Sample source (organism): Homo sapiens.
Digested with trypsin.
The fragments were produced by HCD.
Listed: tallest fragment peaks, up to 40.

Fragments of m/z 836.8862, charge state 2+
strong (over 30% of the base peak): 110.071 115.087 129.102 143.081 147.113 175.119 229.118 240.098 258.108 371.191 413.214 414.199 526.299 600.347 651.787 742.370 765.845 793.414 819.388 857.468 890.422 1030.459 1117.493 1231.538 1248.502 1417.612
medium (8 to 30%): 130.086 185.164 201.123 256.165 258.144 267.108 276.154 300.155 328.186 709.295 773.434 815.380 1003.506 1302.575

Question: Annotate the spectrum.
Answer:
mz,ion
147.11,y1+
276.15,y2+
413.21,y3+
526.30,y4+
742.37,y6+
1030.46,y8+
1117.49,y9+
1231.54,y10+
1302.58,y11+
651.79,y11++
1417.61,y12+
709.30,y12++
765.85,y13++
143.08,b1+
256.17,b2+
371.19,b3+
129.10,y1-H2O+
130.09,y1-NH3+
258.14,y2-H2O+
115.09,a1+
201.12,int LD-CO
229.12,int LD
267.11,int HE
300.16,int LDA
414.20,int LDAN
110.07,Imm-H

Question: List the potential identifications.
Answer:
  (carb)-VLDANSC(cam)QSELHEK 99%

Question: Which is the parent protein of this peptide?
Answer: Serine/threonine-protein kinase MARK2 (MARK2, Q7KZI7), residues 717 to 730.

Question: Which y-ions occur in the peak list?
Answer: y1, y2, y3, y4, y6, y8, y9, y10, y11, y12 and y13.

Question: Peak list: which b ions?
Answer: b1, b2 and b3.

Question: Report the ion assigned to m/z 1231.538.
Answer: Peak m/z 1231.538 -> y10+: the last 10 residues (NSCQSELHEK), charge 1+.